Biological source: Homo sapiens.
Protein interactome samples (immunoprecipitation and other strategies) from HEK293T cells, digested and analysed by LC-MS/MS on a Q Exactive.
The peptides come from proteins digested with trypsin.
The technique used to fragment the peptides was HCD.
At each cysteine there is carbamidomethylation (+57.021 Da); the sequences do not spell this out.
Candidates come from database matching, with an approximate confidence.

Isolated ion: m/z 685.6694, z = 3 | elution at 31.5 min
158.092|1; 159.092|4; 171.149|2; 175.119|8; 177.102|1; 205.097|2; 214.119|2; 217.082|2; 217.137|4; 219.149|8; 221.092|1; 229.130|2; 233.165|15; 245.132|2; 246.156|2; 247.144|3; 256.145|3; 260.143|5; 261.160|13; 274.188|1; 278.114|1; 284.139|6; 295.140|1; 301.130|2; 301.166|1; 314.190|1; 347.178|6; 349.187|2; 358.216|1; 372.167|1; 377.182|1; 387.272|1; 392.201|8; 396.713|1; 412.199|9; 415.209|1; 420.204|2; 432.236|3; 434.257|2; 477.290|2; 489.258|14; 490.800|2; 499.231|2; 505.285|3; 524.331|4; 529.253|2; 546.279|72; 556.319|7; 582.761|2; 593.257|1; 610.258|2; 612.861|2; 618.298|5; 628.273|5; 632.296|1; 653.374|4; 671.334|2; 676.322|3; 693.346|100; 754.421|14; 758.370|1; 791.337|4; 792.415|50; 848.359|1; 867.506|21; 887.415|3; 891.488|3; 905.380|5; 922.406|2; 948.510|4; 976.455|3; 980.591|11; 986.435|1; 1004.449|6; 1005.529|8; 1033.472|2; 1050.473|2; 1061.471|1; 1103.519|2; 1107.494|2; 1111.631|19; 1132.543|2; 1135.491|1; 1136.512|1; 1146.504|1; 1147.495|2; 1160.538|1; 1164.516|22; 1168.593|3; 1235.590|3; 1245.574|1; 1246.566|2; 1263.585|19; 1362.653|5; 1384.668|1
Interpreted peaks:
- y1 +R, 175.119
- y2 +A, 246.156
- y3 +W, 432.236
- y4 +G, 489.258
- y4²⁺, 245.132
- y5 +G, 546.279
- y6 +F, 693.346
- y6²⁺, 347.178
- y7 +V, 792.415
- y7²⁺, 396.713
- y8 +V, 891.488
- y9 +G, 948.510
- y10 +G, 1005.529
- y11 +Y, 1168.593
- y13 +SE, 1384.668
- b2 +MK, 260.143
- b5 +PWQ, 671.334
- b6 +S, 758.370
- b7 +E, 887.415
- b8 +Y, 1050.473
- b9 +G, 1107.494
- b10 +G, 1164.516
- b10²⁺, 582.761
- b11 +V, 1263.585
- b11²⁺, 632.296
- b12 +V, 1362.653
- y1-NH3, 158.092
- y2-NH3, 229.130
- y3-NH3, 415.209
- y5-NH3, 529.253
- y6-NH3, 676.322
- b10-H2O, 1146.504
- b10-NH3, 1147.495
- b11-H2O, 1245.574
- b11-NH3, 1246.566
- a11, 1235.590
- int(FG-CO), 177.102
- int(FG), 205.097
- int(GGV), 214.119
- int(SE), 217.082
- int(VF-CO), 219.149
- int(YG), 221.092
- int(VF), 247.144
- int(PW-CO), 256.145
- int(YGG), 278.114
- int(PW), 284.139
- int(GGW), 301.130
- int(GGWA), 372.167
- int(YGGV), 377.182
- int(PWQ), 412.199
- int(PWQS), 499.231
- int(PWQSE), 628.273
- int(PWQSEY), 791.337
- immonium W, 159.092
Match: MKPWQSEYGGVVFGGWAR 99%
Mods: none | Formula: C96H135N25O24S | Calculated mass: 2053.9833 Da | Explained intensity: 70% | Observed mass: 2053.986 Da | Residues the ladder does not order: M1-K2, P3-Q5